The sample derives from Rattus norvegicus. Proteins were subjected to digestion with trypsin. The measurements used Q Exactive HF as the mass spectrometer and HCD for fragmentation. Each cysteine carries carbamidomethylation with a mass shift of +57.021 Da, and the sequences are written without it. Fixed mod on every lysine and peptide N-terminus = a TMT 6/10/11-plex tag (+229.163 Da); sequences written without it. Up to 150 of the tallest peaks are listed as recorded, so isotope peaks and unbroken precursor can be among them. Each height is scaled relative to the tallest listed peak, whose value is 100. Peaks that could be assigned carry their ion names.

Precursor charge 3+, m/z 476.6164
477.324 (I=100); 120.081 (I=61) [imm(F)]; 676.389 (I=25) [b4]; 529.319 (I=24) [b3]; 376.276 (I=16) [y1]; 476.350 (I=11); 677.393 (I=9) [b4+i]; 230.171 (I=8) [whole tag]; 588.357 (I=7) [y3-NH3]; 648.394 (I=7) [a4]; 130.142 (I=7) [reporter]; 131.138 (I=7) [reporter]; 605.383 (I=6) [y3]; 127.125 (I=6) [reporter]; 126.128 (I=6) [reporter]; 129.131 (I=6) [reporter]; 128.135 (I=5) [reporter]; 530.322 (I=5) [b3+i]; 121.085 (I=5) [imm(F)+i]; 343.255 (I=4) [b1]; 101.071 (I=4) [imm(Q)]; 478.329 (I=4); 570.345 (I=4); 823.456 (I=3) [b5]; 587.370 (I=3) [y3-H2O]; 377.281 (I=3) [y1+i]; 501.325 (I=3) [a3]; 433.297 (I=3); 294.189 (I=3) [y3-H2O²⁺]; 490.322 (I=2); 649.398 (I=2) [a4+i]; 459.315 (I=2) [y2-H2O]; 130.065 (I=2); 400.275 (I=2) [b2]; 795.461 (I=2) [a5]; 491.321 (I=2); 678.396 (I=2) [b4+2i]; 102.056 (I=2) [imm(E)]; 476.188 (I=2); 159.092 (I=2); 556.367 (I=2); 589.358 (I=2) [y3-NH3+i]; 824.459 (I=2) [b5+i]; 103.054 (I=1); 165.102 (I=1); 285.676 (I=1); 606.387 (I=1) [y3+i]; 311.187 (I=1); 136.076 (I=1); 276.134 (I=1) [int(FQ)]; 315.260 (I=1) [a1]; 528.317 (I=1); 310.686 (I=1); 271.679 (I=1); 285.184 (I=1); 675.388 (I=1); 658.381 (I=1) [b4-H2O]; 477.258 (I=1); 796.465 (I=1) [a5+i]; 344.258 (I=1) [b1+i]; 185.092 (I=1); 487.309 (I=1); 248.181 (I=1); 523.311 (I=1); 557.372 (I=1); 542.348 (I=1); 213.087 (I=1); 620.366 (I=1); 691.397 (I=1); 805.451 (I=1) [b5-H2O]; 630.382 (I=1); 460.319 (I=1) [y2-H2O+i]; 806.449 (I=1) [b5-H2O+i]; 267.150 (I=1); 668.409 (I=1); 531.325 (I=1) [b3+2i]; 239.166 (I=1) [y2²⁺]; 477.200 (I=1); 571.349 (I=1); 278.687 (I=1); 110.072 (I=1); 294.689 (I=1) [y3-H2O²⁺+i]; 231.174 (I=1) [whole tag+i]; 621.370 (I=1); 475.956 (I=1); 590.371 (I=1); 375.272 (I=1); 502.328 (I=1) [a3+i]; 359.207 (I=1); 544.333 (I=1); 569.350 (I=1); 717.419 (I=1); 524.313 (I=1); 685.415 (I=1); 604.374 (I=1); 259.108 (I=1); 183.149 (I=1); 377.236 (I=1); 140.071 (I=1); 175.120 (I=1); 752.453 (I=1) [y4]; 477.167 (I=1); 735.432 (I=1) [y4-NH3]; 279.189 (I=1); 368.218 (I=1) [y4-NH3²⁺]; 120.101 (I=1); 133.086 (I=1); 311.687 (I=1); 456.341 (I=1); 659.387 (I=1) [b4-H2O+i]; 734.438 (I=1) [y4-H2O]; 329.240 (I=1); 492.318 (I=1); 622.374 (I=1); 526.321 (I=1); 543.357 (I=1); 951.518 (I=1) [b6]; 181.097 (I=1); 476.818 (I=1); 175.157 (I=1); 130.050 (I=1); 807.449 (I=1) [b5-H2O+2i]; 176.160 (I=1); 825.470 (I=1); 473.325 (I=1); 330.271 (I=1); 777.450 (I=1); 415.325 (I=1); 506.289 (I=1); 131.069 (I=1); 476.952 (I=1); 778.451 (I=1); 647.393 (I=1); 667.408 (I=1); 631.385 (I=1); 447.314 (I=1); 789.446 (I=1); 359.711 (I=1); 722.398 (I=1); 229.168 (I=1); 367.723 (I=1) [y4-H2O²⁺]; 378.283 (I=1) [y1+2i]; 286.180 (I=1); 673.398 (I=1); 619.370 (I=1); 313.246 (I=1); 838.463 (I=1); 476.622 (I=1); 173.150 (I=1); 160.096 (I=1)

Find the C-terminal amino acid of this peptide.
K (lysine).

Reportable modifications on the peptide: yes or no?
Negative.

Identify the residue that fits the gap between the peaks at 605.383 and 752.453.
The residue matching the gap of 147.070 is phenylalanine (F), residue mass 147.068.

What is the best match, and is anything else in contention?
{"LGEFFQTK": "confident, 99%"}

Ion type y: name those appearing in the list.
y1, y2, y3 and y4.

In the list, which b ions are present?
b1, b2, b3, b4, b5 and b6.

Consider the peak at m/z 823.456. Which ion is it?
The ion b5 accounts for m/z 823.456: the first 5 residues (LGEFF), charge 1+.